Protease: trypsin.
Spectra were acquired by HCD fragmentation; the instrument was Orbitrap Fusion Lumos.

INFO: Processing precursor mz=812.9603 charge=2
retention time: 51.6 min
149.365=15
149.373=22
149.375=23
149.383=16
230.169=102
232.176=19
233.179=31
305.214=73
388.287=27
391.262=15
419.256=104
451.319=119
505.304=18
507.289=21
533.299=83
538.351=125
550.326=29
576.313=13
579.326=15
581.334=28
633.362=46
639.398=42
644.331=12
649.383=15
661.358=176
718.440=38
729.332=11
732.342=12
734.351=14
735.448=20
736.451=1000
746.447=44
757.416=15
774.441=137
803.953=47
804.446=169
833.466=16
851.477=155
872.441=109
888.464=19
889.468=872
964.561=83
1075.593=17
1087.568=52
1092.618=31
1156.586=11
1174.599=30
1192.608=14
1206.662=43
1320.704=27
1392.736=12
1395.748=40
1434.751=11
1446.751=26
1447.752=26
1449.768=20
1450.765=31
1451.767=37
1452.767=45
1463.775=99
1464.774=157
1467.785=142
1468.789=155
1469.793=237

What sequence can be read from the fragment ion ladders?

A precursor at m/z 812.9603 with charge 2+ means a neutral mass of 1623.906 Da.

From a start of water plus a proton (19.018), the y ions read from the C-terminal end:
y1 451.319: +432.301 = K(+304.21)
y2 538.351: +87.032 = S
y3 639.398: +101.047 = T
y4 736.451: +97.053 = P
y5 851.477: +115.026 = D
y6 964.561: +113.084 = L/I
y7 1092.618: +128.057 = Q
y8 1206.662: +114.044 = N
End of the y ladder to MH+: 418.25 = N with the terminal +304.21

The b ions, taken from the N-terminus, build up from a proton (1.007):
b1 419.256: +418.249 = N with the terminal +304.21
b2 533.299: +114.043 = N
b3 661.358: +128.059 = Q
b4 774.441: +113.083 = L/I
b5 889.468: +115.027 = D
b7 1087.568: +198.100 = a gap, perhaps P + T
b8 1174.599: +87.031 = S
From the end of the b ladder to the whole peptide (MH+, less water): 432.30 = K(+304.21)

The spectrum is assigned to [+304.2071]-NNQLDPTSK[+304.2071], calculated mass 1623.908 Da. These steps cannot tell L from I.

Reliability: secure
Labelled peaks:
intact tag: 305.214
a1: 391.262
b1: 419.256
y1: 451.319
a2: 505.304
b2: 533.299
y2: 538.351
a3: 633.362
y3: 639.398
b3-17: 644.331
b3: 661.358
y4-18: 718.440
y4: 736.451
a4: 746.447
b4-17: 757.416
b4: 774.441
prec-18(2+): 803.953
prec-17(2+): 804.446
y5-18: 833.466
y5: 851.477
b5-17: 872.441
b5: 889.468
y6: 964.561
y7-17: 1075.593
b7: 1087.568
y7: 1092.618
b8-18: 1156.586
b8: 1174.599
y8: 1206.662